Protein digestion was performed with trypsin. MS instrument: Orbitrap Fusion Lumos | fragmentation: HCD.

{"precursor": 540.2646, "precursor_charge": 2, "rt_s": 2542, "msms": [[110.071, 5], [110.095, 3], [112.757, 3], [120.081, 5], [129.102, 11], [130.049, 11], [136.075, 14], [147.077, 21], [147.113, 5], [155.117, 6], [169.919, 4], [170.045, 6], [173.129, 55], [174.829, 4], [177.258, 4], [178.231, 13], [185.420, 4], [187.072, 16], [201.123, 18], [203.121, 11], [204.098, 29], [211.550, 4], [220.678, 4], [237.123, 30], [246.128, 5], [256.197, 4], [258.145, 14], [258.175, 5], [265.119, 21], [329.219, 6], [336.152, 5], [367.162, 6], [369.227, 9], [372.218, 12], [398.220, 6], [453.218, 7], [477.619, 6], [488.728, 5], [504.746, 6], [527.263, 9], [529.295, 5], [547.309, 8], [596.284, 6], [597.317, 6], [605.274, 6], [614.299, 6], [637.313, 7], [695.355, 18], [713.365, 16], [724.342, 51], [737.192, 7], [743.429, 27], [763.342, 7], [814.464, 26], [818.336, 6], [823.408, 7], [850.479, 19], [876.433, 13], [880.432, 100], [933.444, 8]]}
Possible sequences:
* IFHESVYGQ (secure)
Chemical formula: C50H70N12O15; Precursor mass error: +5.8 ppm; Explained intensity: 25%; Bond coverage: 6 of 8; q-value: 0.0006; Stretches of unproven order: I1-H3
Explained peaks: y(2) at 204.098, y(1) at 147.077, b(6)-H2O at 695.355, y(2)-NH3 at 187.072, b(6) at 713.365, imm Y at 136.075, b(7) at 876.433, y(1)-NH3 at 130.049, b(4) at 527.263, b(8) at 933.444, y(3) at 367.162, b(5)-H2O at 596.284, b(5) at 614.299, b(3) at 398.220, imm H at 110.071, imm F at 120.081